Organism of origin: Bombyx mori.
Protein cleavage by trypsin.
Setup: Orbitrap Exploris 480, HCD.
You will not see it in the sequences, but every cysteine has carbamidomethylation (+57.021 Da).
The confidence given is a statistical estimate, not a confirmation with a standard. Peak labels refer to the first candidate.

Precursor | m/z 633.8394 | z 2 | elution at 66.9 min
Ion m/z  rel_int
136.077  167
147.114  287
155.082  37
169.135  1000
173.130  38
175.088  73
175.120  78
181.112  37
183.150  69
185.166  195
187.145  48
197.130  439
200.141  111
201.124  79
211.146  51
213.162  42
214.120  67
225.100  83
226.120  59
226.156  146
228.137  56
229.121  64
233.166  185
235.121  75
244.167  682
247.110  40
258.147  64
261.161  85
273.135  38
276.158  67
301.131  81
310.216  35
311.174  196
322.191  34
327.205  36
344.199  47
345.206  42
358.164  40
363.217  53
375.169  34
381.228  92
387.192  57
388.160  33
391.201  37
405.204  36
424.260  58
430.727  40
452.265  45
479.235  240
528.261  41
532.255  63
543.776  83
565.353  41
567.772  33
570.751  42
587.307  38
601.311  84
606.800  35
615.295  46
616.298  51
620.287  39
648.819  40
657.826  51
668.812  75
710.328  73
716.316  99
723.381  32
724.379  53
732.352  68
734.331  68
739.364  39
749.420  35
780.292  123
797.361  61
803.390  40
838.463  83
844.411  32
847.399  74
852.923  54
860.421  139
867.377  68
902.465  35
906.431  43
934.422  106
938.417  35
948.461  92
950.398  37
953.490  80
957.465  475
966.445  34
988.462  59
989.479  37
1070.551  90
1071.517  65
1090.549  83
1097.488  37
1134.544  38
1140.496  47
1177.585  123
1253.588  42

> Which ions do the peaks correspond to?
169.135: a(2) | 175.120: y(1) | 197.130: b(2) | 226.120: internal-PGA | 310.216: b(3) | 358.164: y(8)-NH3²⁺ | 479.235: y(11)²⁺ | 601.311: y(7) | 732.352: y(8) | 803.390: y(9) | 957.465: y(11) | 1070.551: y(12)

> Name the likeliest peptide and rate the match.
VPLPGAMGGPGSAR (99%)

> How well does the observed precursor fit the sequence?
Calculation gives m/z 633.8348, hence an error of +7.3 ppm.

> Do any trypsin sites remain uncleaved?
None.